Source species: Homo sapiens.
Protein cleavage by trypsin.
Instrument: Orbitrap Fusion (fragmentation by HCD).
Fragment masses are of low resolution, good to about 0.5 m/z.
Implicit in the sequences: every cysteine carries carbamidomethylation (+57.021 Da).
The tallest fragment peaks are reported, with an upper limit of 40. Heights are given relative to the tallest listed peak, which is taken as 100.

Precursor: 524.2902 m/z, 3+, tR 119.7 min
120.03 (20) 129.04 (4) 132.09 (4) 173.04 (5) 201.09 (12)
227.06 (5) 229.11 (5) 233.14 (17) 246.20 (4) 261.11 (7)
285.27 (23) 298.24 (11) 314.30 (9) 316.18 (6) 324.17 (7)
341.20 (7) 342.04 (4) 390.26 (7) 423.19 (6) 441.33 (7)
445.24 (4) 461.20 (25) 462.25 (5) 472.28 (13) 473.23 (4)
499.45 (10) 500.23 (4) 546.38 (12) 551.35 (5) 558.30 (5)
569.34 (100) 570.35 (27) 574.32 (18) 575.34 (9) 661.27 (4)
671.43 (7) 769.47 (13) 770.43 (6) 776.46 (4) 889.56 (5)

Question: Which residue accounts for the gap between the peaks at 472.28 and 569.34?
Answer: A residue mass of 97.05, that of proline (P), matches the observed gap of 97.06.

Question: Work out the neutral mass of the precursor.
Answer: 1569.849 Da, from (m/z − 1.00728) × 3.

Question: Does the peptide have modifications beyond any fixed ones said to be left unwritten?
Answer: The answer is no.

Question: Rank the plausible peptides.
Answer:
1. FLEAIPMSIPPEVK - 99%

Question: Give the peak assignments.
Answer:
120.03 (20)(F immonium) 129.04 (4)(y1-H2O) 132.09 (4)(?) 173.04 (5)(?) 201.09 (12)(?)
227.06 (5)(?) 229.11 (5)(y2-NH3) 233.14 (17)(a2) 246.20 (4)(y2) 261.11 (7)(b2)
285.27 (23)(y5²⁺) 298.24 (11)(?) 314.30 (9)(?) 316.18 (6)(?) 324.17 (7)(?)
341.20 (7)(?) 342.04 (4)(?) 390.26 (7)(b3) 423.19 (6)(?) 441.33 (7)(?)
445.24 (4)(b8²⁺) 461.20 (25)(b4) 462.25 (5)(b4 13C) 472.28 (13)(y4) 473.23 (4)(y4 13C)
499.45 (10)(y9²⁺) 500.23 (4)(?) 546.38 (12)(a5) 551.35 (5)(y5-H2O) 558.30 (5)(?)
569.34 (100)(y5) 570.35 (27)(y5 13C) 574.32 (18)(b5) 575.34 (9)(b5 13C) 661.27 (4)(?)
671.43 (7)(b6) 769.47 (13)(y7) 770.43 (6)(y7 13C) 776.46 (4)(?) 889.56 (5)(b8)

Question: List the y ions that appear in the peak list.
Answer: y2, y4, y5, y7 and y9.

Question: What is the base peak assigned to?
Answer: Ion y5 is the peak at m/z 569.34: the last 5 residues (PPEVK), charge 1+.

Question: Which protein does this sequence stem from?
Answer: Alpha-1-antitrypsin (SERPINA1, P01009), residues 376 to 389.

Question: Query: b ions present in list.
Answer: b2, b3, b4, b5, b6 and b8.